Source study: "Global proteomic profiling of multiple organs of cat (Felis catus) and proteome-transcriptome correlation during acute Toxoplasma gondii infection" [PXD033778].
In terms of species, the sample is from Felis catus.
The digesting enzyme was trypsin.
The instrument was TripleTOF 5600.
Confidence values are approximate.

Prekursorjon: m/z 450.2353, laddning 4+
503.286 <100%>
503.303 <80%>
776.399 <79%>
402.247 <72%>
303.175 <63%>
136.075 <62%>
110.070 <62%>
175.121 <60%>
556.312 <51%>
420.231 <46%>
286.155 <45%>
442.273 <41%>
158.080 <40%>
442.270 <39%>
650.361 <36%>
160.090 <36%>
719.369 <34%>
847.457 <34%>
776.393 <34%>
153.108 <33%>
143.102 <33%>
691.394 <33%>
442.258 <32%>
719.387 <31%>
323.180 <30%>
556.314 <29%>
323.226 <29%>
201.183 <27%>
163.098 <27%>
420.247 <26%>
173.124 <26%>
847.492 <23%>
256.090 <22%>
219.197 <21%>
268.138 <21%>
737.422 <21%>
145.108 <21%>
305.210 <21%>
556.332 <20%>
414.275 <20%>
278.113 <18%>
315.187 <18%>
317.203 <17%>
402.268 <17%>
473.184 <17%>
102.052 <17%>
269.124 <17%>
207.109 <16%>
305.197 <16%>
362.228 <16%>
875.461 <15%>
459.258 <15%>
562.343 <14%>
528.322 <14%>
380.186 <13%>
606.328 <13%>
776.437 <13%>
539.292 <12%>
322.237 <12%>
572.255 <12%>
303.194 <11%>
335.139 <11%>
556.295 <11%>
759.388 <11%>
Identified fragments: y(1) +R (175.121) | y(2) +Q (303.175) | y(3) +V (402.247) | y(4) +T (503.286) | y(5) +F (650.361) | b(1) +[iTRAQ8plex]-H (442.270) | b(2) +N (556.314) | b(3) +Y (719.369) | b(4) +G (776.399) | b(5) +V (875.461) | y(2)-NH3 (286.155) | y(6)-H2O (719.387) | b(2)-NH3 (539.292) | b(4)-NH3++ (380.186) | a(1) (414.275) | a(2) (528.322) | a(3) (691.394) | int NY (278.113) | immonium H (110.070) | immonium Y (136.075) | cleaved tag (305.210)
Proposed peptide: [iTRAQ8plex]-HNYGVGESFTVQR
Certainty: 0.99
Other contenders: nothing close
Molecular formula: C72[13C]7H120N23[15N]O24 | Monoisotopic mass: 1796.9113 Da | Error: +0.5 ppm | Explained intensity: 45% | Bond coverage: 10 of 12 | Measured neutral mass: 1796.912 Da | Stretches of unproven order: G6-S8